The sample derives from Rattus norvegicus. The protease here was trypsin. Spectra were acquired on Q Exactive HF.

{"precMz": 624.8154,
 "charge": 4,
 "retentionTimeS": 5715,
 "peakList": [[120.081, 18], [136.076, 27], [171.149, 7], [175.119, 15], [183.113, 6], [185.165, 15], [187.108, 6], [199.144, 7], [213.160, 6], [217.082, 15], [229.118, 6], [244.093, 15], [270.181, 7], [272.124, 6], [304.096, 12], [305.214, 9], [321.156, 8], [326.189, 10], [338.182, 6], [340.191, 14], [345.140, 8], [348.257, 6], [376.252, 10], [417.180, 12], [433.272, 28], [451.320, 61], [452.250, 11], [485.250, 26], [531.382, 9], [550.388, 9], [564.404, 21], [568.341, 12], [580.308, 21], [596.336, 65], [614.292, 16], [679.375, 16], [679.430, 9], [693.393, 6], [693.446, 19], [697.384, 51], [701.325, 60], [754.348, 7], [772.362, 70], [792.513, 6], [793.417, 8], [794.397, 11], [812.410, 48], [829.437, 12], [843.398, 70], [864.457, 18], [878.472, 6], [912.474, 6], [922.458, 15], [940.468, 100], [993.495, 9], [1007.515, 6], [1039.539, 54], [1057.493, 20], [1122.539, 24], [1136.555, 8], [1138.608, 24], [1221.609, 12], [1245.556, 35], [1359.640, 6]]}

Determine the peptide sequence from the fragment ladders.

A precursor at m/z 624.8154 with charge 4+ means a neutral mass of 2495.232 Da.

From a start of water plus a proton (19.018), the y ions read from the C-terminal end:
y1 175.119: +156.101 = R
y2 338.182: +163.063 = Y
y3 485.250: +147.068 = F
y4 614.292: +129.042 = E
y5 701.325: +87.033 = S
y6 772.362: +71.037 = A
y7 843.398: +71.036 = A
y9 1057.493: +214.095 = a gap that could be D + V
y11 1245.556: +188.063 = a gap that could be G + M, or S + T
Mass difference, last y ion to MH+: 1250.68 = a stretch of undetermined residues

b series, N-terminal end first, starting from the mass of a proton (1.007):
b1 376.252: +375.245 = A with the terminal +304.21
b2 433.272: +57.020 = G
b3 596.336: +163.064 = Y
b4 697.384: +101.048 = T
b5 812.410: +115.026 = D
b6 940.468: +128.058 = Q
b7 1039.539: +99.071 = V
b8 1138.608: +99.069 = V

From b 1138.608, y 1245.556 and the neutral mass: 113.08 = L/I

The steps fix [TMTpro]-AGYTDQVVL<188.063><214.095>AASEFYR, where a mass stands for residues that they leave open. Read L as L or I.

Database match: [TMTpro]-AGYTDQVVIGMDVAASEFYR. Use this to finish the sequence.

- GM: calculated 188.062, observed 188.063
- DV: calculated 214.095, observed 214.095
Peptide mass: 2495.233 Da (calculated).

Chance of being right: 0.99
Interpreted peaks: {"120.081": "Imm-F", "136.076": "Imm-Y", "171.149": "VV-28 internal", "175.119": "y1", "185.165": "VI-28 internal", "199.144": "VV internal", "213.160": "VI internal", "217.082": "TD internal", "244.093": "DQ internal", "270.181": "VIG internal", "304.096": "GMD internal", "305.214": "tag ion", "321.156": "y2-17", "338.182": "y2", "345.140": "TDQ internal", "348.257": "a1", "376.252": "b1", "417.180": "IGMD internal", "433.272": "b2", "485.250": "y3", "568.341": "a3", "596.336": "b3", "614.292": "y4", "679.375": "b4-18", "697.384": "b4", "701.325": "y5", "754.348": "y6-18", "772.362": "y6", "794.397": "b5-18", "812.410": "b5", "843.398": "y7", "912.474": "a6", "922.458": "b6-18", "940.468": "b6", "1039.539": "b7", "1057.493": "y9", "1138.608": "b8", "1245.556": "y11"}